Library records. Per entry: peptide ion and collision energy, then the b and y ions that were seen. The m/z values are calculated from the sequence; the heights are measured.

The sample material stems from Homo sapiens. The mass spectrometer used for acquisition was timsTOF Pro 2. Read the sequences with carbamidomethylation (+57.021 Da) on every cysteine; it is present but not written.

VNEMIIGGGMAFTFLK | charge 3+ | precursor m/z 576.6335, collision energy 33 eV
<peaks>
1. [343.161]=28 "b3"
2. [407.265]=26 "y3"
3. [474.202]=44 "b4"
4. [508.313]=47 "y4"
5. [587.286]=47 "b5"
6. [655.381]=61 "y5"
7. [700.370]=48 "b6"
8. [726.419]=100 "y6"
9. [857.459]=78 "y7"
10. [871.434]=27 "b9"
11. [914.480]=18 "y8"
12. [971.502]=42 "y9"
13. [1002.475]=4 "b10"
14. [1028.523]=48 "y10"
15. [1141.607]=56 "y11"
16. [1514.775]=4 "y14"
</peaks>

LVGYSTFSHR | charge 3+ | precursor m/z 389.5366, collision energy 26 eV
<peaks>
1. [213.160]=19 "b2"
2. [270.181]=11 "b3"
3. [312.178]=16 "y2"
4. [324.167]=17 "y5++"
5. [399.210]=15 "y3"
6. [449.214]=14 "y7++"
7. [477.725]=11 "y8++"
8. [527.259]=22 "y9++"
9. [546.278]=29 "y4"
10. [647.326]=45 "y5"
11. [734.358]=100 "y6"
12. [897.421]=10 "y7"
13. [954.443]=16 "y8"
</peaks>

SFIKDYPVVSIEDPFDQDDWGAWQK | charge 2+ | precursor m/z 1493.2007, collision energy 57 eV
<peaks>
1. [591.314]=38 "b5"
2. [754.377]=100 "b6"
3. [775.389]=44 "y6"
4. [1492.649]=12 "y12"
5. [1493.752]=46 "b13"
</peaks>

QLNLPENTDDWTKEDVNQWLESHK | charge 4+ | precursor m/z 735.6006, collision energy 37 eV
<peaks>
1. [356.193]=100 "b3"
2. [371.204]=21 "y3"
3. [400.208]=41 "y6++"
4. [464.238]=35 "y7++"
5. [469.277]=41 "b4"
6. [500.246]=28 "y4"
7. [521.259]=30 "y8++"
8. [566.330]=16 "b5"
9. [613.330]=23 "y5"
10. [695.372]=11 "b6"
11. [756.876]=38 "y12++"
12. [799.410]=31 "y6"
13. [807.400]=30 "y13++"
14. [900.408]=20 "b15++"
15. [900.439]=40 "y14++"
16. [927.468]=29 "y7"
17. [949.942]=30 "b16++"
18. [957.953]=37 "y15++"
19. [1006.963]=29 "b17++"
20. [1015.466]=30 "y16++"
21. [1025.490]=25 "b9"
22. [1041.511]=24 "y8"
23. [1065.990]=26 "y17++"
24. [1070.993]=29 "b18++"
25. [1123.011]=35 "y18++"
26. [1140.580]=16 "y9"
27. [1187.533]=45 "y19++"
28. [1236.059]=16 "y20++"
29. [1255.607]=8 "y10"
30. [1512.744]=14 "y12"
</peaks>

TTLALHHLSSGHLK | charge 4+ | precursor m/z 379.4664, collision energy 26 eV
<peaks>
1. [260.197]=73 "y2"
2. [508.275]=96 "y9++"
3. [541.309]=41 "y5"
4. [600.336]=93 "y11++"
5. [628.331]=63 "b12++"
6. [628.341]=67 "y6"
7. [637.367]=100 "b6"
8. [741.425]=48 "y7"
9. [878.484]=72 "y8"
10. [1015.543]=44 "y9"
</peaks>

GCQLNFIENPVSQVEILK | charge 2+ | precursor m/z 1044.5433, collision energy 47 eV
<peaks>
1. [260.197]=22 "y2"
2. [346.118]=48 "b3"
3. [373.281]=25 "y3"
4. [459.202]=30 "b4"
5. [502.324]=33 "y4"
6. [573.245]=32 "b5"
7. [601.392]=31 "y5"
8. [720.313]=100 "b6"
9. [729.451]=11 "y6"
10. [816.483]=35 "y7"
11. [833.397]=47 "b7"
12. [915.551]=17 "y8"
13. [962.440]=49 "b8"
14. [1012.604]=33 "y9"
15. [1076.483]=58 "b9"
16. [1126.647]=35 "y10"
17. [1173.536]=21 "b10"
18. [1255.689]=45 "y11"
19. [1272.604]=20 "b11"
20. [1368.773]=27 "y12"
21. [1515.842]=22 "y13"
22. [1629.885]=25 "y14"
</peaks>